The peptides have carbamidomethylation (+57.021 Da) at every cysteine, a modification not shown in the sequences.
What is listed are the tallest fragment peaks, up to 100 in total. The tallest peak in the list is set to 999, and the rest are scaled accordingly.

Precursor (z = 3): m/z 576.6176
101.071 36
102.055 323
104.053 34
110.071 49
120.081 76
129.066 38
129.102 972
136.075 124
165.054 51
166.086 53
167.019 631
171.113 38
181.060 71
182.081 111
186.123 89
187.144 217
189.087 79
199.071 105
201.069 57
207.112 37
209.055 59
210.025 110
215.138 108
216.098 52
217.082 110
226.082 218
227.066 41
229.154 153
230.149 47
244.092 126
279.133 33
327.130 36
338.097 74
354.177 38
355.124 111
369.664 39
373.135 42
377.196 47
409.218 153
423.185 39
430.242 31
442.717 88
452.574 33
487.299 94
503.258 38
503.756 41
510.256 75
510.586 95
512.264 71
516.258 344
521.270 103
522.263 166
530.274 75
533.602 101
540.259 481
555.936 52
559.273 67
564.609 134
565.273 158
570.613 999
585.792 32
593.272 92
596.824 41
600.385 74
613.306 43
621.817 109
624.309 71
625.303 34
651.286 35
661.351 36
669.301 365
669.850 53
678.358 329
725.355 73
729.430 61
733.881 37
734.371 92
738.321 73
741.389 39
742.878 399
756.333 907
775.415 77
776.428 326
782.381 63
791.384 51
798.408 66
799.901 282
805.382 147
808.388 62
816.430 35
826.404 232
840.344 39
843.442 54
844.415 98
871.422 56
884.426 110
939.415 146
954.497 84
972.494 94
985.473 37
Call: ENELRTTKSEMARY
Confidence: confident, 99%
Precursor mass error: +0.1 ppm
Share of listed intensity explained: 55%
Protein match: Neurofilament light polypeptide (NEFL, P07196)
Location: 355-368
Species: Homo sapiens
Precursor neutral mass: 1726.831 Da
Annotation: 102.055: a1+, 104.053: imm(M), 136.075: imm(Y), 182.081: y1+, 189.087: int(SE-CO), 199.071: int(SE-H2O), 216.098: a2+, 217.082: int(SE), 226.082: b2-H2O+, 227.066: b2-NH3+, 230.149: int(TK), 244.092: b2+, 355.124: b3-H2O+, 369.664: y6-H2O++, 373.135: b3+, 409.218: y3+, 442.717: y7++, 452.574: y11+++, 487.299: int(RTTK), 521.270: b9-H2O++, 530.274: b9++, 533.602: y13+++, 540.259: y4+, 570.613: prec-H2O+++, 585.792: b10-H2O++, 613.306: y10-NH3++, 621.817: y10++, 624.309: b5-H2O+, 651.286: y5-H2O+, 669.301: y5+, 669.850: y11-NH3++, 678.358: y11++, 725.355: b6-H2O+, 734.371: y12-NH3++, 738.321: y6-H2O+, 742.878: y12++, 756.333: y6+, 791.384: y13-NH3++, 799.901: y13++, 826.404: b7-H2O+, 844.415: b7+, 884.426: y7+, 954.497: b8-H2O+, 985.473: y8+

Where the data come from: Biological source: Homo sapiens. The sample: material: prefrontal cortex, sarkosyl-insoluble filament extract; clinical group: FTLD-TDP type C; extract: sarkosyl-insoluble, chymotrypsin digest; fraction: 1. Proteins were proteolysed with chymotrypsin. MS/MS on Q Exactive Plus, fragmentation by HCD.